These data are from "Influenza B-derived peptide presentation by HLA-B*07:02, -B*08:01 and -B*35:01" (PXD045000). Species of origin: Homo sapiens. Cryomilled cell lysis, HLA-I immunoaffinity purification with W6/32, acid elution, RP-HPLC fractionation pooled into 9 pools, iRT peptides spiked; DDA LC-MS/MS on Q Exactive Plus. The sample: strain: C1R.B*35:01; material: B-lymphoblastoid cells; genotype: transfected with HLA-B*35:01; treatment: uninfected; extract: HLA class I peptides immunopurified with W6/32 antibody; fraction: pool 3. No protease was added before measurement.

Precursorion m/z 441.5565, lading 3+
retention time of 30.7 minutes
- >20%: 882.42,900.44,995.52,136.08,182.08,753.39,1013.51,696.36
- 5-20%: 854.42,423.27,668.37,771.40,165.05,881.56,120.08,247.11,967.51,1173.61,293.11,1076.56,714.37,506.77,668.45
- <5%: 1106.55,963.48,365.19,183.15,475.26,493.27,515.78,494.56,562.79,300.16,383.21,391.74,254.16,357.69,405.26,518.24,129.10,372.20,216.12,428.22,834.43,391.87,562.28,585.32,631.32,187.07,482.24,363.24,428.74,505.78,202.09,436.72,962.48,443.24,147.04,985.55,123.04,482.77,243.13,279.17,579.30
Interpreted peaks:
y1+ +Y: 182.08
b3+ +EPR: 383.21
b6+ +PPH: 714.37
b6++: 357.69
b7+ +G: 771.40
b8+ +E: 900.44
b9+ +L: 1013.51
y2-NH3+: 293.11
b3-H2O+: 365.19
b6-H2O+: 696.36
b7-H2O+: 753.39
b8-H2O+: 882.42
b9-H2O+: 995.52
b10-H2O++: 562.28
b10-NH3++: 562.79
int(GE): 187.07
int(EL): 243.13
int(PR): 254.16
int(GEL): 300.16
int(GELQ): 428.22
int(PPHGE): 518.24
int(PPHGEL): 631.32
imm. Y: 136.08
Candidate: EPRPPHGELQY, 99%
Modifications: none | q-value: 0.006 | Source protein: Thymidylate synthase (TYMS, P04818) | Residues: 23-33 | Protein's organism: Homo sapiens